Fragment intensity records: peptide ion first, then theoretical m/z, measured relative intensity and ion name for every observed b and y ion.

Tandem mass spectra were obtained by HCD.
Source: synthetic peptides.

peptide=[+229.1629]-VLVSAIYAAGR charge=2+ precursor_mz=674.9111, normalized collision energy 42
175.119  609 y1 | 232.140  120 y2 | 303.178  130 y3 | 329.239  999 b1
374.215  150 y4 | 442.323  619 b2 | 537.278  130 y5 | 541.391  280 b3
628.423  350 b4 | 650.362  90 y6 | 699.460  629 b5 | 721.399  110 y7
808.431  250 y8 | 812.544  370 b6 | 907.500  220 y9 | 975.608  70 b7
1020.584  330 y10 | 1046.645  30 b8

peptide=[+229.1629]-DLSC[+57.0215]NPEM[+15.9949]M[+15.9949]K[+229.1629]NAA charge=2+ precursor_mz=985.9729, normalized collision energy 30
345.197  929 b1 | 458.281  591 b2 | 545.313  436 b3 | 576.783  56 y8^2
632.393  239 y4 | 705.344  352 b4 | 779.428  84 y5 | 819.387  999 b5
848.909  141 b10^2 | 905.931  239 b11^2 | 916.440  56 b6 | 926.464  70 y6
941.449  324 b12^2 | 1045.482  267 b7 | 1152.559  169 y8 | 1192.518  42 b8
1266.602  56 y9 | 1426.633  42 y10 | 1513.665  42 y11

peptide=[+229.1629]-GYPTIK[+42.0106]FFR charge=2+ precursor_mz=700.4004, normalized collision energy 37
175.119  559 y1 | 287.192  589 b1 | 322.187  90 y2 | 450.255  809 b2
466.276  100 b6^2 | 469.256  80 y3 | 639.361  130 y4 | 648.355  380 b4
752.445  110 y5 | 761.440  450 b5 | 853.493  90 y6 | 931.545  579 b6
950.546  999 y7 | 1078.613  220 b7 | 1113.609  180 y8 | 1225.682  170 b8

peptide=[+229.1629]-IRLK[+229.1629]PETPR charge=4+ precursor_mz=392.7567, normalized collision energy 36
175.119  464 y1 | 250.181  293 b2^2 | 272.172  282 y2 | 300.161  242 y5^2
306.723  20 b3^2 | 323.904  192 b4^3 | 343.254  272 b1 | 356.255  30 b5^3
373.219  353 y3 | 399.269  504 b6^3 | 432.952  192 b7^3 | 478.790  242 y6^2
485.352  20 b4^2 | 499.355  30 b2 | 502.262  262 y4 | 535.332  202 y7^2
598.400  30 b6^2 | 599.315  999 y5 | 612.439  151 b3 | 648.924  10 b7^2
697.450  30 b8^2

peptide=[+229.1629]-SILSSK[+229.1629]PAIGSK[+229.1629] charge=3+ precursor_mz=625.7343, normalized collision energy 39
317.202  589 b1 | 376.276  260 y1 | 401.255  50 y6^2 | 430.286  440 b2
463.308  160 y2 | 520.329  759 y3 | 537.850  999 b6^2 | 543.370  300 b3
579.884  110 y7^2 | 586.376  50 b7^2 | 621.895  450 b8^2 | 623.400  140 y8^2
630.402  160 b4 | 633.413  270 y4 | 666.916  270 y9^2 | 678.437  190 b9^2
704.450  100 y5 | 706.948  50 b10^2 | 717.434  90 b5 | 723.458  230 y10^2
750.464  40 b11^2 | 780.000  110 y11^2 | 801.503  739 y6 | 1074.692  30 b6

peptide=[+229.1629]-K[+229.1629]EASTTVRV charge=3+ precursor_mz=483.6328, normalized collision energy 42
118.086  70 y1 | 274.187  180 y2 | 294.218  210 b1^2 | 358.739  490 b2^2
373.256  60 y3 | 394.258  280 b3^2 | 437.774  400 b4^2 | 488.297  709 b5^2
538.821  999 b6^2 | 575.351  200 y5 | 588.355  340 b7^2 | 662.383  180 y6
733.420  270 y7 | 862.463  160 y8

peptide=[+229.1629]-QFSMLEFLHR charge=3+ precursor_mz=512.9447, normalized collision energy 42
120.081  480 imm F | 156.593  60 y2^2 | 175.119  509 y1 | 213.135  30 y3^2
286.669  30 y4^2 | 312.178  280 y2 | 358.229  649 b1 | 425.262  260 y3
505.297  480 b2 | 572.330  420 y4 | 592.329  999 b3 | 701.373  380 y5
723.370  440 b4 | 814.457  150 y6 | 836.454  80 b5 | 945.497  20 y7
965.496  60 b6

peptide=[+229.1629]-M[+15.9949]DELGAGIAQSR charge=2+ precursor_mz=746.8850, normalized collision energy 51
175.119  999 y1 | 262.151  287 y2 | 377.206  21 b1 | 390.210  117 y3
461.247  191 y4 | 492.233  53 b2 | 574.331  53 y5 | 621.275  85 b3
631.352  106 y6 | 702.389  64 y7 | 734.359  11 b4 | 759.411  128 y8
791.381  53 b5 | 862.418  11 b6 | 872.495  117 y9 | 919.439  21 b7
1001.537  117 y10 | 1116.564  42 y11

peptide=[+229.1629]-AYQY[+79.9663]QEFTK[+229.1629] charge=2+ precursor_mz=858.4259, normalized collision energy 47
301.207  999 b1 | 376.276  330 y1 | 464.271  440 b2 | 477.323  190 y2
592.329  360 b3 | 624.392  110 y3 | 753.434  40 y4 | 835.359  60 b4
881.493  20 y5 | 963.417  30 b5 | 1092.460  30 b6

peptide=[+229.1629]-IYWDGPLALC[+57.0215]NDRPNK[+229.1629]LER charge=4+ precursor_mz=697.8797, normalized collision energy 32
175.119  360 y1 | 343.254  230 b1 | 381.238  519 y7^3 | 493.303  140 y6^2
506.318  230 b2 | 510.938  30 y10^3 | 548.633  40 y11^3 | 571.354  130 y7^2
572.312  90 y12^3 | 642.358  340 y14^3 | 661.365  999 y15^3 | 685.889  70 y9^2
692.397  260 b3 | 699.707  80 y16^3 | 761.734  110 y17^3 | 765.904  230 y10^2
807.424  539 b4 | 816.088  270 y18^3 | 822.446  400 y11^2 | 857.965  549 y12^2
864.445  749 b5 | 872.133  430 b18^3 | 902.456  50 b13^2 | 914.507  260 y13^2
963.033  210 y14^2 | 991.544  240 y15^2 | 1049.057  130 y16^2 | 1074.582  50 b7
1145.619  60 b8 | 1223.629  40 y18^2 | 1647.804  70 b12

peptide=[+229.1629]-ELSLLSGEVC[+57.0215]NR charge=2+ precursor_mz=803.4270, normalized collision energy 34
175.119  390 y1 | 289.162  120 y2 | 359.213  999 b1 | 449.193  100 y3
472.297  400 b2 | 548.261  330 y4 | 559.329  669 b3 | 672.413  589 b4
677.304  30 y5 | 734.325  130 y6 | 785.497  370 b5 | 821.357  290 y7
872.529  150 b6 | 929.551  130 b7 | 934.441  230 y8 | 1047.525  140 y9
1058.593  320 b8 | 1134.557  300 y10 | 1157.661  90 b9 | 1247.641  290 y11
1317.692  20 b10 | 1431.735  110 b11

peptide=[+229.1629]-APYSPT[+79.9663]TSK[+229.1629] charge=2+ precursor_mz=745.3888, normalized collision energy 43
301.207  999 b1 | 376.276  350 y1 | 398.260  100 b2 | 463.308  280 y2
561.323  200 b3 | 564.355  310 y3 | 648.355  230 b4